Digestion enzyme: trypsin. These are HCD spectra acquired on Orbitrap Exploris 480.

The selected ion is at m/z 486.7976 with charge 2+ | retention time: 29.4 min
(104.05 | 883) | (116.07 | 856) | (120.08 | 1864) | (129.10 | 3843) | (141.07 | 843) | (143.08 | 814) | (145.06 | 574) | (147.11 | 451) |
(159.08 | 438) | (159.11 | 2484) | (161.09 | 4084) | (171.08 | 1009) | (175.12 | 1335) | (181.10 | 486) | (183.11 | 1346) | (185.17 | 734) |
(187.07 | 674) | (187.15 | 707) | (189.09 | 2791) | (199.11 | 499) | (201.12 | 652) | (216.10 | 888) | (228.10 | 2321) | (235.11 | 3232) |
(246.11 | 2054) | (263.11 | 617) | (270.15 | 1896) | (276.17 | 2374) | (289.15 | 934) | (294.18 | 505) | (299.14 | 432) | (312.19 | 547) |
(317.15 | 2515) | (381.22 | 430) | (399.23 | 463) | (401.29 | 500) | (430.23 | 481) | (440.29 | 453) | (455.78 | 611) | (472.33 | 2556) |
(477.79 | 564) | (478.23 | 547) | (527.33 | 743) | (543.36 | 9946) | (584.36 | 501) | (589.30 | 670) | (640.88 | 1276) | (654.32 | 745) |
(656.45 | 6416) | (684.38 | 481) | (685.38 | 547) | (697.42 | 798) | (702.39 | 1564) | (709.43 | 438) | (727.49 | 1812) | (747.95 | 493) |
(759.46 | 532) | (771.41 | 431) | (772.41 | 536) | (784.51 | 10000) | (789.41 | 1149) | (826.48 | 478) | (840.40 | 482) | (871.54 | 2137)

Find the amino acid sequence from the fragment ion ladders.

The precursor ion (m/z 486.7976, charge 2+) has a neutral mass of 971.581 Da.

In the y series, reading runs from the C-terminus and begins at water plus a proton (19.018):
y1 175.12: +156.10 = R
y3 401.29: +226.17 = possibly L/I + L/I
y4 472.33: +71.04 = A
y5 543.36: +71.03 = A
y6 656.45: +113.09 = L/I
y7 727.49: +71.04 = A
y8 784.51: +57.02 = G
y9 871.54: +87.03 = S
Remainder from the last y ion to MH+: 101.05 = T

Starting from a proton (1.007), the b series reads from the N-terminus:
b2 189.09: +188.08 = a mass that would fit S + T
b3 246.11: +57.02 = G
b4 317.15: +71.04 = A
b5 430.23: +113.08 = L/I

Reading, N- to C-terminus: TSGALAA[gap 226.17]R (unresolved stretches are given as masses). I and L are not distinguished.

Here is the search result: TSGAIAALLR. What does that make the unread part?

226.17: LL, 226.168 by calculation
Its calculated mass is 971.576 Da, and the precursor gives 971.581.

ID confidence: 0.99
Fragment ions: 143.08 internal-AA, 145.06 internal-SG, 161.09 a2, 171.08 b2-H2O, 175.12 y1, 189.09 b2, 216.10 internal-SGA, 228.10 b3-H2O, 246.11 b3, 289.15 a4, 299.14 b4-H2O, 317.15 b4, 401.29 y3, 430.23 b5, 472.33 y4, 477.79 p-H2O²⁺, 543.36 y5, 656.45 y6, 727.49 y7, 784.51 y8, 871.54 y9